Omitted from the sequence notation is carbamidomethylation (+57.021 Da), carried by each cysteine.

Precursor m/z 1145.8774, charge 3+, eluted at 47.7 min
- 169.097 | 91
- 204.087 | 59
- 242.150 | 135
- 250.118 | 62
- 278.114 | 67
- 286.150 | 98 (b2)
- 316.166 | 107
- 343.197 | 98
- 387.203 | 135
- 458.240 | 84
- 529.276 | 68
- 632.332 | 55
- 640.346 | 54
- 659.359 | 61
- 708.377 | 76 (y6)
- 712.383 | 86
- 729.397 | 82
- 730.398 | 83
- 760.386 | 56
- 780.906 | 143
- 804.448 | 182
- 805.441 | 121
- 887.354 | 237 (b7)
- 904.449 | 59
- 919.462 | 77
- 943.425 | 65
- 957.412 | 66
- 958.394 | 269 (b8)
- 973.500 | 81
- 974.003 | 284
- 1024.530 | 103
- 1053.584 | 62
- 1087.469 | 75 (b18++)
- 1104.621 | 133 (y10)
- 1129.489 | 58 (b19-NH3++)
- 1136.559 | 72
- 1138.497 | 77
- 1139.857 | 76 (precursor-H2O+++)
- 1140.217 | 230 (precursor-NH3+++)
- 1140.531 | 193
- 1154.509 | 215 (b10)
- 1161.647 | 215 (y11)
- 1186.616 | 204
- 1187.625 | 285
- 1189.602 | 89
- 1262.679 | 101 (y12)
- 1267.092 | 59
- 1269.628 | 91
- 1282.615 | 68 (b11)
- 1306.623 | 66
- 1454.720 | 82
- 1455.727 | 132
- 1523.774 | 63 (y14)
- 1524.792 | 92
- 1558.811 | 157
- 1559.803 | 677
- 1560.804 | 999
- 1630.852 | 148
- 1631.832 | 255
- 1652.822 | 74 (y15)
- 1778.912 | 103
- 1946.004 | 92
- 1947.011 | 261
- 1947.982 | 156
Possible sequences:
- (+42.01)-SRPMEEDAPVKNEEEEFNTGPLSVLMMSVK: 0.90
Theoretical neutral mass: 3434.6044 Da
Precursor error: +1.7 ppm
Matched intensity: 22%
Backbone bonds with an ion: 11 of 29
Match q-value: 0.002
Observed mass: 3434.610 Da
Residues the ladder does not order: S1-R2, P3-D7, P9-V10, N12-E15, F17-N18, P21-V24, L25-K30

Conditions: Sample origin: Nicotiana benthamiana. The proteins had been digested by trypsin. Acquired on Q Exactive with HCD.